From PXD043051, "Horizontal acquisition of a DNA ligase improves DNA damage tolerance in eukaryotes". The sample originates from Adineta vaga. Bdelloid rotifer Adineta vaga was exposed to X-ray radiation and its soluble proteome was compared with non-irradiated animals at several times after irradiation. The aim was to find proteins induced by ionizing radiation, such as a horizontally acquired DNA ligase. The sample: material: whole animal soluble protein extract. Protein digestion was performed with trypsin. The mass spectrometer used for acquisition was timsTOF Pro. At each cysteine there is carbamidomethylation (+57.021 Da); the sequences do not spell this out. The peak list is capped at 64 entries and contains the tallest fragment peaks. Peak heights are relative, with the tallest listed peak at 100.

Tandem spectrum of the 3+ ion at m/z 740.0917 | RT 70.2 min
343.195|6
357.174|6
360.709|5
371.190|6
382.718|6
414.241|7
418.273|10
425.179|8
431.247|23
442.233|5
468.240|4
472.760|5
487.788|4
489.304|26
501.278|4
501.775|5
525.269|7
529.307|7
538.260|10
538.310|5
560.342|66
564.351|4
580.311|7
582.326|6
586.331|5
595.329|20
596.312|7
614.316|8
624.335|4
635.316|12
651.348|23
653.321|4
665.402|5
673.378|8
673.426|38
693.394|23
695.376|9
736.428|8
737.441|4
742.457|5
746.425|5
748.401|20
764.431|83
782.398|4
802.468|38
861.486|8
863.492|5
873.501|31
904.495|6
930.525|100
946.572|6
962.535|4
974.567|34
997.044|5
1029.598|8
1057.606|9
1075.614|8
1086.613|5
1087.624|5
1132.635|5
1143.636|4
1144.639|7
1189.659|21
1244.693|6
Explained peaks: none
Top candidate: unknown
Observed mass: 2217.253 Da